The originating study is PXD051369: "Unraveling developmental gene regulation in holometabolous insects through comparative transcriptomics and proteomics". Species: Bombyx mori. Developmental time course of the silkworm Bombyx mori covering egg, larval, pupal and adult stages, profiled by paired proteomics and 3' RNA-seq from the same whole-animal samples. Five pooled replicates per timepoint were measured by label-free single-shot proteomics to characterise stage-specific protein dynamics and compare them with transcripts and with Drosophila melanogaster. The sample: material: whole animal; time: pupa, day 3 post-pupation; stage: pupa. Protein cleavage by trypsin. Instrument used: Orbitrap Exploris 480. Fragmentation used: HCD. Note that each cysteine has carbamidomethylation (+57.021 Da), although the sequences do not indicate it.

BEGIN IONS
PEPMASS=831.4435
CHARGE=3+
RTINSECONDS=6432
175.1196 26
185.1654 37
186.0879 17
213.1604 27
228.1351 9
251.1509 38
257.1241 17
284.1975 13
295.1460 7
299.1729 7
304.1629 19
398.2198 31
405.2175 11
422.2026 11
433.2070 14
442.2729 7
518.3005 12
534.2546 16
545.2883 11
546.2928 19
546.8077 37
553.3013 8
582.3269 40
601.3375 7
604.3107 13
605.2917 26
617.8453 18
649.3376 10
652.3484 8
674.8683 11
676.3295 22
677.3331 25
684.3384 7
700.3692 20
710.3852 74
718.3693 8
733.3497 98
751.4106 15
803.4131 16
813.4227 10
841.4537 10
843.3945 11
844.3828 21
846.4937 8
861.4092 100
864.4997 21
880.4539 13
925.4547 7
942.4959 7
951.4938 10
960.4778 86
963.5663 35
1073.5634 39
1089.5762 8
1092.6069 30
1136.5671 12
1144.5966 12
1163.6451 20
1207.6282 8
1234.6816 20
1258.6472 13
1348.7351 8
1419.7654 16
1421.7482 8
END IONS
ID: LVAAATHSLVEAANALVQGAATEER
Match probability: 0.99
Calculated mass: 2491.3031 Da | Bonds covered: 19 of 24 | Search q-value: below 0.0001 | Measured neutral mass: 2491.309 Da
Fragment assignments: y8 at 861.4092, y7 at 733.3497, y9 at 960.4778, b15²⁺ at 710.3852, b12²⁺ at 582.3269, y10 at 1073.5634, b11²⁺ at 546.8077, a2 at 185.1654, b10 at 963.5663, b11 at 1092.6069, b2 at 213.1604, y5 at 605.2917, y1 at 175.1196, y6 at 676.3295, y8-NH3 at 844.3828, b9 at 864.4997, b13 at 1234.6816, b12 at 1163.6451, y2 at 304.1629, b13²⁺ at 617.8453, internal AN at 186.0879, internal AAN at 257.1241, y4 at 534.2546, b15 at 1419.7654, b8 at 751.4106, y3 at 433.2070, y12 at 1258.6472, b3 at 284.1975, y11 at 1144.5966, y8-H2O²⁺ at 422.2026, y8-H2O at 843.3945, b14²⁺ at 674.8683, internal VQ at 228.1351, b9-H2O at 846.4937, b14 at 1348.7351, internal NAL at 299.1729